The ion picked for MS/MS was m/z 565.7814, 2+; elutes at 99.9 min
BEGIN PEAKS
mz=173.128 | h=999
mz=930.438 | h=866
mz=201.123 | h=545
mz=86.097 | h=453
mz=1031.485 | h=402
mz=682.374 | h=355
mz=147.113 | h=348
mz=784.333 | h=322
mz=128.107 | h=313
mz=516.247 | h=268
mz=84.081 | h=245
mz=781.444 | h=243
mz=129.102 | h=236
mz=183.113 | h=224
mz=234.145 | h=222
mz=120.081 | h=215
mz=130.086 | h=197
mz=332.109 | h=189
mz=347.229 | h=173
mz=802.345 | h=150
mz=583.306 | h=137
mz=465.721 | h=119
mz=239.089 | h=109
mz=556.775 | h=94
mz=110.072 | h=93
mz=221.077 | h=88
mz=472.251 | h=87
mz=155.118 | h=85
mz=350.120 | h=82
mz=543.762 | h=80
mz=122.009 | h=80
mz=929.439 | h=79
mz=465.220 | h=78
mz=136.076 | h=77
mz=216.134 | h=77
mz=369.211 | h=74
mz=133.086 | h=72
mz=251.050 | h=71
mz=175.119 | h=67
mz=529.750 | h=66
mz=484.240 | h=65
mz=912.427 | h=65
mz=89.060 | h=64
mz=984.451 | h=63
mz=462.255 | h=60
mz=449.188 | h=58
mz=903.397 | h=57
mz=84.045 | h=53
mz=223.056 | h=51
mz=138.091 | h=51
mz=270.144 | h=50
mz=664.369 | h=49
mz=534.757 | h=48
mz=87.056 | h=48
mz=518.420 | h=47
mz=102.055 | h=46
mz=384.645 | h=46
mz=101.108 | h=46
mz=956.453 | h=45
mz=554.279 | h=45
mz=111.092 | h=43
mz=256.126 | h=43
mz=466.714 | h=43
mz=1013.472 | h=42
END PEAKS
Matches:
#1 VTC[Methylthio]VVVDISK + a sodium ion in place of a proton (+21.982 Da) (site open) [0.90]
Observed mass: 1129.548 Da
Peak labels:
84.081  Imm-K-NH3
86.097  Imm-L/I
101.108  Imm-K
129.102  y1-H2O
130.086  y1-NH3
147.113  y1
173.128  a2
183.113  b2-H2O
201.123  b2
216.134  y2-H2O
223.056  int(TC[Methylthio]-CO)
234.145  y2
251.050  int(TC[Methylthio])
332.109  b3-H2O
347.229  y3
350.120  b3
449.188  b4
465.721  y8 2+
484.240  y4
516.247  y9 2+
556.775  precursor-H2O 2+
583.306  y5
664.369  y6-H2O
682.374  y6
781.444  y7
784.333  b7
912.427  y8-H2O
930.438  y8
956.453  a9
984.451  b9
1013.472  y9-H2O
1031.485  y9

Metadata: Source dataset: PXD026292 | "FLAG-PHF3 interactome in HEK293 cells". The biological material was derived from Homo sapiens. Peptides were produced with trypsin as the protease. For these measurements the instrument was Q Exactive and fragmentation was done by HCD.